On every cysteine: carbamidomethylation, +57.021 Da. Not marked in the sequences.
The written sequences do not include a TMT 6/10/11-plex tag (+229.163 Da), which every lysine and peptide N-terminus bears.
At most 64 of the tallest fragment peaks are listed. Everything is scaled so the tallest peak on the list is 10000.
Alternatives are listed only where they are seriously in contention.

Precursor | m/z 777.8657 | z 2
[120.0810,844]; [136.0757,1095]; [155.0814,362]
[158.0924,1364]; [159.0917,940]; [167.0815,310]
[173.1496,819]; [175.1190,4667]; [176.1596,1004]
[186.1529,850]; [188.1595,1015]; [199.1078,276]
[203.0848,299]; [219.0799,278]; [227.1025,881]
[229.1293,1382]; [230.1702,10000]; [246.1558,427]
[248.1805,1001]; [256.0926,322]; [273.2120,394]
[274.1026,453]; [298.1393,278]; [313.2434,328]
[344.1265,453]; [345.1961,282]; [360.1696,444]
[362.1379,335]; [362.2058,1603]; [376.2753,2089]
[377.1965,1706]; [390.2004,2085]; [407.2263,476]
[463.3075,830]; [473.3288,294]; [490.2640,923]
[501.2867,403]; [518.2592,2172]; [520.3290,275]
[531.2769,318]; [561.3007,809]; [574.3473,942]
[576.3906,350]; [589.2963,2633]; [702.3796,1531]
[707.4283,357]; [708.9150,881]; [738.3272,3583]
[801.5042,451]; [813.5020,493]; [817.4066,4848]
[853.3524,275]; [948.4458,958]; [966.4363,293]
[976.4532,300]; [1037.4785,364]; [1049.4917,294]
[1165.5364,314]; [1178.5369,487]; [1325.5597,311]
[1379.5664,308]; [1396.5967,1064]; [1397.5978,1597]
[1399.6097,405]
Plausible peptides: {"CQALDMTEMAR": 0.99}
PTMs: only the fixed ones; Elemental formula: C59[13C]4H108N17[15N]O21S3; Calculated monoisotopic mass: 1553.7203 Da; Precursor error: -2.2 ppm; Backbone bonds with an ion: 10 of 10; Residues whose order the peaks leave open: none
Fragment annotation:
- y1-NH3, 158.0924
- y1, 175.1190
- internal MA, 203.0848
- y2-NH3, 229.1293
- cleaved tag, 230.1702
- y2, 246.1558
- internal MTE-H2O, 344.1265
- y3-NH3, 360.1696
- internal MTE, 362.1379
- a1, 362.2058
- y3, 377.1965
- b1, 390.2004
- a2, 490.2640
- b2, 518.2592
- a3, 561.3007
- b3, 589.2963
- b4, 702.3796
- y6, 738.3272
- b5, 817.4066
- y7, 853.3524
- b6, 948.4458
- y8, 966.4363
- y9, 1037.4785
- b7, 1049.4917
- y10, 1165.5364
- b8, 1178.5369

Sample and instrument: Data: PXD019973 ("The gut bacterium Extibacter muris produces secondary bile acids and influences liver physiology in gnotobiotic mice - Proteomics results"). The biological source of the sample is Mus musculus. Recorded for this sample: material: liver. The peptides come from proteins digested with trypsin. Measured on Q Exactive HF.